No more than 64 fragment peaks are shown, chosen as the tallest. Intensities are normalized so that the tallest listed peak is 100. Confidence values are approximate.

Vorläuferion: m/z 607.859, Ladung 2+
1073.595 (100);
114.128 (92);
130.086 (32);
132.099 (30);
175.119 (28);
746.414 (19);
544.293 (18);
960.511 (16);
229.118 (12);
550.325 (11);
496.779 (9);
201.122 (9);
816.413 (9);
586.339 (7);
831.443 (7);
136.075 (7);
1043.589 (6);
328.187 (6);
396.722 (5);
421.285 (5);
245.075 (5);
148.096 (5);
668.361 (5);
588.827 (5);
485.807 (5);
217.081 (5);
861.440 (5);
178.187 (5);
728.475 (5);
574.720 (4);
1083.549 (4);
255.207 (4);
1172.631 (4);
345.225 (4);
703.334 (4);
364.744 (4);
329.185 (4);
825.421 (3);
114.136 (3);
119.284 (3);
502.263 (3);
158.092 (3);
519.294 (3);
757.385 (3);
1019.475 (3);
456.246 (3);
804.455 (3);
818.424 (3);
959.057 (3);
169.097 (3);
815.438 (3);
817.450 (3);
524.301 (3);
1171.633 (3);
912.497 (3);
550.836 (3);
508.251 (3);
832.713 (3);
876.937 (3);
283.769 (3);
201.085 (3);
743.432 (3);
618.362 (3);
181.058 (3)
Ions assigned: {"a1": 114.13, "y1-NH3": 158.09, "y1": 175.12, "internal-VT": 201.12, "b2": 255.21, "internal-LVD": 328.19, "internal-LVDQ": 456.25, "y5-NH3": 502.26, "y5": 519.29, "y6": 618.36, "y7": 746.41, "y8": 861.44, "y9": 960.51, "y10": 1073.60}
Peptide call: [Dimethyl]-ILVDQVTGVSR
Certainty: 90%
Modified residues: dimethylation on the N-terminus | Calculated monoisotopic mass: 1213.7030 Da | Explained intensity: 50% | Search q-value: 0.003 | Protein match: ELAV-like protein 4 (Elavl4, Q61701) | Protein's organism: Mus musculus | Residues the ladder does not order: T7-S10

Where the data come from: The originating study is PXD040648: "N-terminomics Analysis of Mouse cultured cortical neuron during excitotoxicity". The specimen is from Mus musculus. Peptides were produced with trypsin as the protease. Which instrument and fragmentation? LTQ Orbitrap and HCD.